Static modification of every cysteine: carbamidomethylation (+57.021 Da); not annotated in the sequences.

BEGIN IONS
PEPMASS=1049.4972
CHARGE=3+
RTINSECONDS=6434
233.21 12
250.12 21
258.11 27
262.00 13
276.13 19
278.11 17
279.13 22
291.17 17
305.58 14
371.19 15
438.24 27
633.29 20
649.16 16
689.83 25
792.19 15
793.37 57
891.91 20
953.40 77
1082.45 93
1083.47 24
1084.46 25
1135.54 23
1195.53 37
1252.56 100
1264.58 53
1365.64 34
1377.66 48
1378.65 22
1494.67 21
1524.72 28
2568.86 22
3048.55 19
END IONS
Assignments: y_3 +SGK at 291.17 | y_4 +F at 438.24 | y_7 +PEE at 793.37 | y_8 +C at 953.40 | y_9 +E at 1082.45 | y_10 +I at 1195.53 | y_11 +G at 1252.56 | y_12 +L at 1365.64 | y_13 +E at 1494.67 | b_2 +NY at 278.11 | b_10 at 1135.54 | b_11 +E at 1264.58 | b_12 +L at 1377.66 | b_13 +F at 1524.72 | a_2 at 250.12 | int(QE) at 258.11 | int(FQ) at 276.13 | int(QEL) at 371.19
Best candidate: NYSDVAKEDLELFQELGIECPEEFSGK
Reliability: very high
Monoisotopic mass: 3145.4438 Da; Error: +8.3 ppm; Intensity explained: 73%; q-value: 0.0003; Taxon: Saccharomyces cerevisiae; Precursor neutral mass: 3145.470 Da

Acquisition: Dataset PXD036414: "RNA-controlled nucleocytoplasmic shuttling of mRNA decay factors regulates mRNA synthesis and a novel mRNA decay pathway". Sample organism: Saccharomyces cerevisiae. The sample: treatment: anti-FLAG pull-down (bait Xrn1-FLAG); extract: SDS-PAGE in-gel tryptic digest. The digestion used trypsin. The mass spectrometer used was Q Exactive, with HCD as the fragmentation method.